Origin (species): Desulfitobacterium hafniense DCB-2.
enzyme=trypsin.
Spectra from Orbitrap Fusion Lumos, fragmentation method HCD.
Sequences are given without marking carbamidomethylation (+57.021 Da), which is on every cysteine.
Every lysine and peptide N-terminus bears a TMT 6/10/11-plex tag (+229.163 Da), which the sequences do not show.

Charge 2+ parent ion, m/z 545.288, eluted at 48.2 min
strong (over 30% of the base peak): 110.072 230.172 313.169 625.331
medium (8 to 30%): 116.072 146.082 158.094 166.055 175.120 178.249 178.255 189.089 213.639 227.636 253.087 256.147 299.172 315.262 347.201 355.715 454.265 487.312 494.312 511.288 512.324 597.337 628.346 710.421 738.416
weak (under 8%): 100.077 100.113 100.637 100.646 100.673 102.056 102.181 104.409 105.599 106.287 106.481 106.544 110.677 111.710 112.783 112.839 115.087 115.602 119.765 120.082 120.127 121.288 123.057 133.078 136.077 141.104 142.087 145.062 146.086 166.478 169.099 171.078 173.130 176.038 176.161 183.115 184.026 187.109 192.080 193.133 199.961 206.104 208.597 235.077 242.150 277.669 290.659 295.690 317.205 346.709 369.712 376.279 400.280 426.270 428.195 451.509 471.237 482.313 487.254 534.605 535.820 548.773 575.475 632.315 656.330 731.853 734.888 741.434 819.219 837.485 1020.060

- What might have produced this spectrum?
  SHGNIVSM[Oxidation]
Assignment confidence: 99%
Alternatives: -

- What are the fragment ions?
  313.169 → b4(2+)
625.331 → b4
110.072 → imm H
230.172 → cleaved tag
253.087 → y2
166.055 → y1
189.089 → y2-CH4SO
710.421 → a5
738.416 → b5
511.288 → b3
597.337 → a4
454.265 → b2
369.712 → b5(2+)
317.205 → b1
426.270 → a2
837.485 → b6
235.077 → y2-H2O
102.056 → y1-CH4SO

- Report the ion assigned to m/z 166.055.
  At m/z 166.055: y1, corresponding to the last residue (M), charge 1+.

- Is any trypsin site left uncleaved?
  Zero.